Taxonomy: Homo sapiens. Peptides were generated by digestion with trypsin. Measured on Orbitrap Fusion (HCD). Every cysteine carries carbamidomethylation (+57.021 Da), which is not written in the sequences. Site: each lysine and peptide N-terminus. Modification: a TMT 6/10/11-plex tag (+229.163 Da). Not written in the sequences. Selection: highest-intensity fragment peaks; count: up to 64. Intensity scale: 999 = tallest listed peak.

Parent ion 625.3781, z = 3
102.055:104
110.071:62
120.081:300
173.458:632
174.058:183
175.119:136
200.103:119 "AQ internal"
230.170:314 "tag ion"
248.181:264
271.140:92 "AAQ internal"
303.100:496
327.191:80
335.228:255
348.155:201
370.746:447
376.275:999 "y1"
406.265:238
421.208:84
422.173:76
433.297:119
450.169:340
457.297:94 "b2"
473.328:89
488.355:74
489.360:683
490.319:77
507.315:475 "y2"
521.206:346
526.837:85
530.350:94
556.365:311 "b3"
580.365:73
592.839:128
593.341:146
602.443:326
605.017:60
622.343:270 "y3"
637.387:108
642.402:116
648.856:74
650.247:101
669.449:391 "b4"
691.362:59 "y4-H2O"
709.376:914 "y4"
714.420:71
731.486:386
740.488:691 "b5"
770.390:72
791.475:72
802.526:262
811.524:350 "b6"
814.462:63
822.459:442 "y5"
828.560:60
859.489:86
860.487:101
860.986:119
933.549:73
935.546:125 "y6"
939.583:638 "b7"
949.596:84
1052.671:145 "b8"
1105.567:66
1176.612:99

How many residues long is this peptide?
13 residues.

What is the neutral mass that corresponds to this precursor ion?
Neutral mass = 3 × (m/z − 1.00728) = 1873.112 Da.

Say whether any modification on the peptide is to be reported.
No, none.

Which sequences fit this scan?
VQVLAAQLLSDMK
Est. probability: 0.99

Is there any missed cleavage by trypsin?
No missed sites.

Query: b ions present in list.
b2, b3, b4, b5, b6, b7 and b8.

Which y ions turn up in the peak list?
y1, y2, y3, y4, y5 and y6.